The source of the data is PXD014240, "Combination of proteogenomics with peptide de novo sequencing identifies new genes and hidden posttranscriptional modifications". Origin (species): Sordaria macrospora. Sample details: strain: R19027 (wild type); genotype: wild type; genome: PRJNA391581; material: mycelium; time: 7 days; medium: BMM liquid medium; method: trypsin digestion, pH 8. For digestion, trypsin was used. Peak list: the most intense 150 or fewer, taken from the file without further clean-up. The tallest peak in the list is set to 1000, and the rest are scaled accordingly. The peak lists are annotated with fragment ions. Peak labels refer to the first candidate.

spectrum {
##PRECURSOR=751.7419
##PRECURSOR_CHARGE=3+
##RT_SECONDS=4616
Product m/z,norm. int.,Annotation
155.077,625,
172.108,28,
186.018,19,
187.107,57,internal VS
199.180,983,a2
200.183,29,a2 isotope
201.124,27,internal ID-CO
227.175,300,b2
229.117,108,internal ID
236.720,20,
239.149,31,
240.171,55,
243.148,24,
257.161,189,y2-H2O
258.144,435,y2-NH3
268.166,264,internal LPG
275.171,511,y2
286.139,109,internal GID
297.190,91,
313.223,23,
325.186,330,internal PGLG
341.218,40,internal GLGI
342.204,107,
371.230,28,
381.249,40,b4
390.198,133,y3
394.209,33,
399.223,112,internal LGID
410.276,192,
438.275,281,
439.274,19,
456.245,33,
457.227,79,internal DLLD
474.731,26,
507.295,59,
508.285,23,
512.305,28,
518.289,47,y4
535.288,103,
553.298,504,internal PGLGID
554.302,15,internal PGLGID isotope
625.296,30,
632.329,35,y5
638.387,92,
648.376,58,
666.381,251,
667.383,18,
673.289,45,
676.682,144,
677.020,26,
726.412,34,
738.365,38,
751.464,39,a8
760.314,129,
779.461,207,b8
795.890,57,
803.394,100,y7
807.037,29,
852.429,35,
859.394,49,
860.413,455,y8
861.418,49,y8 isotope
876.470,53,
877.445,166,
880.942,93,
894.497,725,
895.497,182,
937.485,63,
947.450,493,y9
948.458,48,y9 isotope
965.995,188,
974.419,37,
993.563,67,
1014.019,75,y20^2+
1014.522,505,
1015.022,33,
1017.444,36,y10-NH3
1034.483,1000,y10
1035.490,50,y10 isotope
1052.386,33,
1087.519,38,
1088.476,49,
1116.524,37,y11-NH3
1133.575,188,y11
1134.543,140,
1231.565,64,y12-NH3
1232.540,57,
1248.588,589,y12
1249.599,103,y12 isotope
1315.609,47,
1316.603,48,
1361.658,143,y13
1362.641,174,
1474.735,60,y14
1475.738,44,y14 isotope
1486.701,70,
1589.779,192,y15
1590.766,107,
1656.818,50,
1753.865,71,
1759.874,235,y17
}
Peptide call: LLPGLGIDLLDVSSGGNNKDQK [0.99]
Elemental formula: C97H165N27O34 | Monoisotopic mass: 2252.2012 Da | Share of listed intensity explained: 59% | Bond coverage: 16 of 21 | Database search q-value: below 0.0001 | Residues the ladder does not order: P3-G4, G6-I7, G16-N17, Q21-K22